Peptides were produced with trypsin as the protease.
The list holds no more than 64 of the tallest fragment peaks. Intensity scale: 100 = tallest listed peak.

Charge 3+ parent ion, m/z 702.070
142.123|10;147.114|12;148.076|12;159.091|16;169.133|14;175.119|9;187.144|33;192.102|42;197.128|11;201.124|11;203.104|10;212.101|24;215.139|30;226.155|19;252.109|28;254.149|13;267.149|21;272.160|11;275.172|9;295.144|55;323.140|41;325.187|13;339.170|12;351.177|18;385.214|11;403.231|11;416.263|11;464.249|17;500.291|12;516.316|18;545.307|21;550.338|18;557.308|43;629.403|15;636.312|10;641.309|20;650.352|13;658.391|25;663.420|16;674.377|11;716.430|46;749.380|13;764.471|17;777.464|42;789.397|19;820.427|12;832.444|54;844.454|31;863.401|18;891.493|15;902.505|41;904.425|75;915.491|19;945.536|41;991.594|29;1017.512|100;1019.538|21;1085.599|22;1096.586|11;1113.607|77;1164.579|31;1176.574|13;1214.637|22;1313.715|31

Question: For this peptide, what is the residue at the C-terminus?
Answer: The residue is lysine (K).

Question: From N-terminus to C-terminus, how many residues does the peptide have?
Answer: 18 residues long.

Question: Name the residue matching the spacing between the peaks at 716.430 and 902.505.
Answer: It works out to 186.075, which fits tryptophan (W) (residue mass 186.079).

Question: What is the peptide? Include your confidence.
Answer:
- ITPKPVQLNPNWSLLQQK [secure]

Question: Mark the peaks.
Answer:
147.114	y1
159.091	W immonium
187.144	a2
197.128	b2-H2O
215.139	b2
275.172	y2
325.187	int. PVQ
403.231	y3
500.291	int. WSLL
516.316	y4
550.338	int. PKPVQ
557.308	y9++
629.403	y5
663.420	int. PKPVQL
716.430	y6
764.471	b7
902.505	y7
945.536	y16++
991.594	b9
1096.586	y9-NH3
1113.607	y9

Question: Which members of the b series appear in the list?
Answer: b2, b7 and b9.

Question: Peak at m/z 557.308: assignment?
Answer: m/z 557.308 is assigned as y9++, that is, the last 9 residues (PNWSLLQQK), charge 2+.